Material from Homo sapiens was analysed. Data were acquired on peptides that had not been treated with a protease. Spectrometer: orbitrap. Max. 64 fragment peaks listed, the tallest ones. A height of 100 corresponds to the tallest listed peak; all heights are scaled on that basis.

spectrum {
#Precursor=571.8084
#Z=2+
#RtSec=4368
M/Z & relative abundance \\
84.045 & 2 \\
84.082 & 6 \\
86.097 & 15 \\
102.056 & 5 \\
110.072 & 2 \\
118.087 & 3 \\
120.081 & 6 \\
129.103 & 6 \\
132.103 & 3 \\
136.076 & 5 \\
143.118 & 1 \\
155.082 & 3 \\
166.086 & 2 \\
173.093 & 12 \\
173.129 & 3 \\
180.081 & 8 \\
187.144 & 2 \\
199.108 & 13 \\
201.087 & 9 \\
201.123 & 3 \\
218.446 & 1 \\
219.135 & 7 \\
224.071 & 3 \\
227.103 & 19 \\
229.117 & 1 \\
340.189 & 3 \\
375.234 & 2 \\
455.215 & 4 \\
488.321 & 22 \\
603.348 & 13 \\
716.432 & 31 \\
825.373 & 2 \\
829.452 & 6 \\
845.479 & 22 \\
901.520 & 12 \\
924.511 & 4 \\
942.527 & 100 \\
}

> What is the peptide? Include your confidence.
* AEPELDLRSI (confidence 0.99)

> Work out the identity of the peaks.
942.527	y8
716.432	y6
845.479	y7
488.321	y4
227.103	int EP
86.097	imm(L/I)
603.348	y5
199.108	int EP-CO
173.093	a2
201.087	b2
219.135	y2
102.056	imm(E)
455.215	int PELD
924.511	y8-H2O
340.189	int PEL
132.103	y1
201.123	y2-H2O
375.234	y3
84.045	imm(E-H2O)
229.117	int LD

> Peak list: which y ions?
y1, y2, y3, y4, y5, y6, y7 and y8.